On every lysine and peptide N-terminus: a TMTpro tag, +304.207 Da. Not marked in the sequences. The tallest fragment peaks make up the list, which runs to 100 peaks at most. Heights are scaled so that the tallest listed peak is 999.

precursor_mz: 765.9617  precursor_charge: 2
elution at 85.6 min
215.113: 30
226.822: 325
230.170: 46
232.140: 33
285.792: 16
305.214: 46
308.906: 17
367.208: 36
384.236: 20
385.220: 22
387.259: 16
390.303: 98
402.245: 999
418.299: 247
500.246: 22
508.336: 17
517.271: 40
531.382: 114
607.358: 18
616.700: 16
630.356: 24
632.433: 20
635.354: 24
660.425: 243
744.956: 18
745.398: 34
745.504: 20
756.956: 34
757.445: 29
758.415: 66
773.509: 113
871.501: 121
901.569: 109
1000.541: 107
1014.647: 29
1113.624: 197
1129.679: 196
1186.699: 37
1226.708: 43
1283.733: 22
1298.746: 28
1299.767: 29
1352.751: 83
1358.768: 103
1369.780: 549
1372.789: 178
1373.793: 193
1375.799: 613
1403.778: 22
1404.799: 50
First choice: LLEIQLDGLGR
P(correct): 99%
Elemental formula: C62[13C]7H120N16[15N]2O20 | Mass error: -0.9 ppm | Share of listed intensity explained: 54% | Cleavages seen: 9 of 10 | From protein: histidine kinase (Bd3750, Q6MH15) | Residues: 82-92 | Neutral mass: 1529.909 Da
Annotated peaks:
- y4, 402.25
- b1, 418.30
- b3, 660.43
- y10, 1113.62
- b7, 1129.68
- y8, 871.50
- b2, 531.38
- b4, 773.51
- b5, 901.57
- y9, 1000.54
- a1, 390.30
- y7, 758.42
- whole tag, 305.21
- y5, 517.27
- b8, 1186.70
- prec-H2O++, 756.96
- y2, 232.14
- y2-NH3, 215.11
- prec-NH3++, 757.45
- b6, 1014.65
- y6, 630.36
- y4-NH3, 385.22
- y5-NH3, 500.25
- y4-H2O, 384.24
- a3, 632.43

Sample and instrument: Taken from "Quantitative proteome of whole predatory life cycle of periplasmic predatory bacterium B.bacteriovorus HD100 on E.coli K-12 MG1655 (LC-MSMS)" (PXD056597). This one is from Bdellovibrio bacteriovorus HD100. Sample conditions: strain: HD100 and K-12 MG1655; material: cell pellet; genotype: wild type; medium: Ca/HEPES buffer. Digested with trypsin. Mass spectrometer used: Orbitrap Fusion Lumos.